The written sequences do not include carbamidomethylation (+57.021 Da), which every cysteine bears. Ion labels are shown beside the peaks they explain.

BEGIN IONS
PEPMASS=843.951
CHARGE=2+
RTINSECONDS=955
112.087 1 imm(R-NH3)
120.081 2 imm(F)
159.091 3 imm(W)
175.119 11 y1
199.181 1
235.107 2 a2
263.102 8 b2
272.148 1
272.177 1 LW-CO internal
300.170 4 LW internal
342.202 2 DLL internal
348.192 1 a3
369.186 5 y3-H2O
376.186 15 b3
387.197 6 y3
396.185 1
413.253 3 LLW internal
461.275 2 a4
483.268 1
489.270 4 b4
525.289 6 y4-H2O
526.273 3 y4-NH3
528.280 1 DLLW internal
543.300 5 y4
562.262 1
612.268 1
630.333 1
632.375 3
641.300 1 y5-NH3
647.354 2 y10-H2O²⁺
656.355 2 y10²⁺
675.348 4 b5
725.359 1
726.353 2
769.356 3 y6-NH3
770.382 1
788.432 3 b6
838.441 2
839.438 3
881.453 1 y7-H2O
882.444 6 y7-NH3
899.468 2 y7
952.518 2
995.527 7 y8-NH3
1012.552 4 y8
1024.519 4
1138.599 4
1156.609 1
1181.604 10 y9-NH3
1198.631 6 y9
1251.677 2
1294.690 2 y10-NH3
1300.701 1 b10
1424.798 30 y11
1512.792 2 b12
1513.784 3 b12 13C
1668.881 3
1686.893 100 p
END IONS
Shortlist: {"FDLLWLIQDRPDR": "near certain, 99%"}
Molecular formula: C78H119N21O21

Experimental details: Recorded for this sample: material: cells. The digesting enzyme was trypsin. Source instrument: Orbitrap Fusion Lumos.